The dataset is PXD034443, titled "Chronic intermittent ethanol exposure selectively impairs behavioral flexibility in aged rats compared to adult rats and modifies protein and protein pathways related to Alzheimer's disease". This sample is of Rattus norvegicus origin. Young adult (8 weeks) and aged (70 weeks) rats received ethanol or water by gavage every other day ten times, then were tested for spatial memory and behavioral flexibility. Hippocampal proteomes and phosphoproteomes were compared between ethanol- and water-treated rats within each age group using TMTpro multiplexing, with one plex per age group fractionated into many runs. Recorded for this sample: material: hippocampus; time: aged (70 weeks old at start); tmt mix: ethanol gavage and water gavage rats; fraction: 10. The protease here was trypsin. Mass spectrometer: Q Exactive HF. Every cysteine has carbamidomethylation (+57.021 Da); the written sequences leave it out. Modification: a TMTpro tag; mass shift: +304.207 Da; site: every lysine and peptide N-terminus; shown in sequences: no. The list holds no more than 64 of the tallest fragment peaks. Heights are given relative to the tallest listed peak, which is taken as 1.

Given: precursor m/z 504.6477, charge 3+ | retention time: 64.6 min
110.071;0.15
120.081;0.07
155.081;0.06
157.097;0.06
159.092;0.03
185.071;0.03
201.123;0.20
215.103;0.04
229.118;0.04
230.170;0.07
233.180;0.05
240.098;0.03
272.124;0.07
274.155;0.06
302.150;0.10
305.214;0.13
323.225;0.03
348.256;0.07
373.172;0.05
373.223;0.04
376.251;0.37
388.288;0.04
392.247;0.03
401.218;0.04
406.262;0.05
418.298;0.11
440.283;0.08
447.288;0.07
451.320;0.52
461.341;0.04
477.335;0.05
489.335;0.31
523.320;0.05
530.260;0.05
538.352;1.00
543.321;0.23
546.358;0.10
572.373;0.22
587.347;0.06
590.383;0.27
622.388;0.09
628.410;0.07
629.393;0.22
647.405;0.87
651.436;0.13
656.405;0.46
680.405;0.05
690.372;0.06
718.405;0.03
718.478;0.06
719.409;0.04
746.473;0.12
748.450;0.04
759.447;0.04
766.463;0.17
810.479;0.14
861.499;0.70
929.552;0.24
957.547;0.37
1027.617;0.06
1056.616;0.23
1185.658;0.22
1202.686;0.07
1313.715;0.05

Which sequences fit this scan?
1. ALTGVDLSK [secure, 99%]

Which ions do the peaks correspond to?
{"internal-GV": 157.097, "internal-LS": 201.123, "internal-VD": 215.103, "internal-DL": 229.118, "internal-GVD": 272.124, "tag ion": 305.214, "a(1)": 348.256, "internal-TGVD": 373.172, "b(1)": 376.251, "y(1)": 451.320, "a(2)": 461.341, "b(2)": 489.335, "y(2)": 538.352, "b(3)-H2O": 572.373, "b(3)": 590.383, "b(4)-H2O": 629.393, "b(4)": 647.405, "y(3)": 651.436, "a(5)": 718.478, "b(5)": 746.473, "y(4)-H2O": 748.450, "y(4)": 766.463, "b(6)": 861.499}

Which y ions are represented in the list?
y1, y2, y3 and y4.

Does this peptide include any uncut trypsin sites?
No.

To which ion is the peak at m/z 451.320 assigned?
Peak m/z 451.320 -> y(1): the last residue (K), charge 1+.

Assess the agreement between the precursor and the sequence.
Computed m/z 504.6478, giving -0.2 ppm error.